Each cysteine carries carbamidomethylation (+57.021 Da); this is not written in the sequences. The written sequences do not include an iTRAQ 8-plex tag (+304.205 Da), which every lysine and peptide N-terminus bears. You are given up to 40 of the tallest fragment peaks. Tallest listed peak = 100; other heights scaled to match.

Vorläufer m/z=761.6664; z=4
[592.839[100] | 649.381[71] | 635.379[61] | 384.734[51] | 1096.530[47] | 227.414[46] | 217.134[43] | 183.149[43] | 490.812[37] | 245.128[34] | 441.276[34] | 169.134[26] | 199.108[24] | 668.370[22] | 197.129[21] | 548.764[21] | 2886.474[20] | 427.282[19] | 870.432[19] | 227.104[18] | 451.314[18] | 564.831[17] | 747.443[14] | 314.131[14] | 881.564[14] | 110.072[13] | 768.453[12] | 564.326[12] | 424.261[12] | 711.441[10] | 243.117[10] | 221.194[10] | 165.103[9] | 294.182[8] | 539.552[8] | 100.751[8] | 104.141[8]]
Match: AVVHGIVM[+15.9949]GIPVPFPIPESDGCK, high, 99%
Mods: oxidation on M8; Molecular formula: C124[13C]14H223N33[15N]2O37S2; Error: -4.3 ppm; Explained intensity: 72%; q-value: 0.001; Source protein: NPC intracellular cholesterol transporter 2 (NPC2, A0A452F982); Position in protein: 72-94; Order not fixed by the main ion series: A1-H4, P11-V12, P13-I16, P17-E18, S19-D20, G21-C22
Peak assignments:
592.839 b9^2
649.381 b10^2
384.734 b5^2
1096.530 y7
217.134 int(PF-CO)
490.812 b7^2
245.128 int(PF)
441.276 b6^2
169.134 int(PV-CO)
199.108 int(PE-CO)
668.370 y3
197.129 int(PV)
548.764 y7^2
870.432 y5
227.104 int(PE)
451.314 y1
747.443 b12^2
314.131 int(PES)
881.564 b6
110.072 H immonium
768.453 b5
564.326 b8^2
711.441 b4
294.182 int(PVP)

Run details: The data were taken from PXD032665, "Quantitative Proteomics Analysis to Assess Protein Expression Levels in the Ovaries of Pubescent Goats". The sample material stems from Capra hircus. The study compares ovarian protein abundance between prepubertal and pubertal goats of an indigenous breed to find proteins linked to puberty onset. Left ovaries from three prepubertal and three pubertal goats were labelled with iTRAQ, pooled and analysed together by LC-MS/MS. The sample: strain: Anhui white goat; material: ovary; itraq mix: prepubertal and pubertal ovaries. The proteins were cleaved with trypsin. Acquisition was done on Q Exactive HF.